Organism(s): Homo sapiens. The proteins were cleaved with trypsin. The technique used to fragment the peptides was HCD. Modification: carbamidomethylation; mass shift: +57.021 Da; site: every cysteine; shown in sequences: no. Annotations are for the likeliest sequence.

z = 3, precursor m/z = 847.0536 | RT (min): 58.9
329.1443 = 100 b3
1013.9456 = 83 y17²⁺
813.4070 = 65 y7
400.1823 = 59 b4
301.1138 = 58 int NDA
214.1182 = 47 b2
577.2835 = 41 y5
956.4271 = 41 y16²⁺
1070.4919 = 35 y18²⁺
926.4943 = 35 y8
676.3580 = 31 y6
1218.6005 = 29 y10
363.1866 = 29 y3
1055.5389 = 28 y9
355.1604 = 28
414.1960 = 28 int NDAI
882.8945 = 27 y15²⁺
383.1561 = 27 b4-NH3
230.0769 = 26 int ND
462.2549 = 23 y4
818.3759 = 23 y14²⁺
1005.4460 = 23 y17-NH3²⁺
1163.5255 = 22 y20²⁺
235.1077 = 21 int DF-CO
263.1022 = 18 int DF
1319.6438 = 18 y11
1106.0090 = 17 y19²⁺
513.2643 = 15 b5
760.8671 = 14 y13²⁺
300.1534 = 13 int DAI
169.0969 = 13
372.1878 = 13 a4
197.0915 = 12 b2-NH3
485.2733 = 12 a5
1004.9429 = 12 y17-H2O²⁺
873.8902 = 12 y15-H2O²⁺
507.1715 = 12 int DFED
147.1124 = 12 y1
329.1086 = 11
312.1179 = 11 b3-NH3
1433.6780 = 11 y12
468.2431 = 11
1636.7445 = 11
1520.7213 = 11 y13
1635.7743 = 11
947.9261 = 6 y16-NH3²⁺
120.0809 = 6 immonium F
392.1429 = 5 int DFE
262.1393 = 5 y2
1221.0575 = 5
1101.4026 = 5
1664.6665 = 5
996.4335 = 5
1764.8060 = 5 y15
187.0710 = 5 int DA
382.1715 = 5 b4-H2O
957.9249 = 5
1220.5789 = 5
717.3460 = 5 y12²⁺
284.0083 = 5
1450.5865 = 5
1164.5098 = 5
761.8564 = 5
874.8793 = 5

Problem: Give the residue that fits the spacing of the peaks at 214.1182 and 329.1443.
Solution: Subtraction gives 115.0261, which matches the residue mass of aspartate (D) (115.0269).

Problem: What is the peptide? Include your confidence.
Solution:
1) VNDAIDFEDSNTYEIHVDVTDK, probability 99%

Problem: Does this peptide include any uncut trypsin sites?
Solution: No.

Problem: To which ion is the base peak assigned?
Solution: That's b3 at m/z 329.1443, in other words the first 3 residues (VND), charge 1+.

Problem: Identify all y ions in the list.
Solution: y1, y2, y3, y4, y5, y6, y7, y8, y9, y10, y11, y12, y13, y14, y15, y16, y17, y18, y19 and y20.

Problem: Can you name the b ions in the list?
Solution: b2, b3, b4 and b5.